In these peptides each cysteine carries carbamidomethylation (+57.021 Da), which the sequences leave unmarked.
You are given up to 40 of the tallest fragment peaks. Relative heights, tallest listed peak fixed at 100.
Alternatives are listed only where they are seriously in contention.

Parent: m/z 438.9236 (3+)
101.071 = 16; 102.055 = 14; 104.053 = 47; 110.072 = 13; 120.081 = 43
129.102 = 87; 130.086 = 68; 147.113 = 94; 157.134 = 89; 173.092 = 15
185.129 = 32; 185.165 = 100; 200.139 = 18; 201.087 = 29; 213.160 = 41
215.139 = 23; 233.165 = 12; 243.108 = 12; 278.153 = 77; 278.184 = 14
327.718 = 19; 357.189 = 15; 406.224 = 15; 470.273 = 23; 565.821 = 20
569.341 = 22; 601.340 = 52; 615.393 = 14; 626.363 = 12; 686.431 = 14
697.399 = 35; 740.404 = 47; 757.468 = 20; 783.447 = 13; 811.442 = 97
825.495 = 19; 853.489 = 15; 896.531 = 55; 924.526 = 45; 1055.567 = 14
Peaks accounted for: 147.113 y(1)+; 278.153 y(2)+; 565.821 y(9)++; 601.340 y(10)++; 185.129 b(2)+; 470.273 b(4)+; 924.526 b(8)+; 129.102 y(1)-H2O+; 130.086 y(1)-NH3+; 157.134 a(2)+; 896.531 a(8)+; 357.189 AER internal; 101.071 imm(Q); 102.055 imm(E); 104.053 imm(M)
Peptide matches:
#1 LAERLVQNIMK (very high, 99%)
Formula: C57H103N17O16S; Monoisotopic mass: 1313.7489 Da; Precursor error: +0.0 ppm; Bonds covered: 6 of 10; Protein: Cysteine desulfurase (Nfs1, Q9Z1J3); Location: 327-337; Protein's organism: Mus musculus; Measured neutral mass: 1313.749 Da; Order not fixed by the main ion series: E3-R4, L5-N8

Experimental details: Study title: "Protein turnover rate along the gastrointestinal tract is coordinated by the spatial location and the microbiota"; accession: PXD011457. The biological source of the sample is Mus musculus. Experimental condition: fraction: SAX fraction pH 11. The proteins had been digested by trypsin. Fragment ions were generated by HCD.